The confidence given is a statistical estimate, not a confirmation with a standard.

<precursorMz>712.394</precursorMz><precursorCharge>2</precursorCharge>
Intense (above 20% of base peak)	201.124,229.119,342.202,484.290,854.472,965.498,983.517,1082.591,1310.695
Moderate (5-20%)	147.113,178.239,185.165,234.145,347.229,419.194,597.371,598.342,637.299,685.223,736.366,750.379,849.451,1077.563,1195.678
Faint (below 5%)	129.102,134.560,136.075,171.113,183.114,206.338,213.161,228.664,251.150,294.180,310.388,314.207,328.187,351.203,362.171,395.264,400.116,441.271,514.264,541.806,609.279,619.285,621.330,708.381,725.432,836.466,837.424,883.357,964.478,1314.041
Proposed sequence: IDLVEEQIHLSK - 99%
Modifications: none
Calculated mass: 1422.7718 Da
Matched intensity: 79%
Cleavages seen: 11 of 11
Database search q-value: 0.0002
Organism: Trichoplusia ni
Measured neutral mass: 1422.773 Da
Order taken from the database: none
Explained peaks:
y(1)	147.113
y(2)	234.145
y(3)	347.229
y(4)	484.290
y(5)	597.371
y(6)	725.432
y(7)	854.472
y(8)	983.517
y(9)	1082.591
y(10)	1195.678
y(10)++	598.342
y(11)	1310.695
b(2)	229.119
b(3)	342.202
b(4)	441.271
b(9)	1077.563
y(1)-H2O	129.102
y(7)-H2O	836.466
y(8)-H2O	965.498
a(2)	201.124
a(3)	314.207
internal-LV-CO	185.165
internal-LV	213.161
internal-IH	251.150
internal-DLV	328.187

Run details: Species listed for the study: Spodoptera frugiperda and Trichoplusia ni. Sample details: strain: High Five; material: cells; extract: tryptic peptides, high pH reversed-phase prefractionated; method: MaxQuant Andromeda peak list, HCD FTMS. Digestion enzyme: trypsin. Charge deconvolution was applied to those fragments whose charge was readable.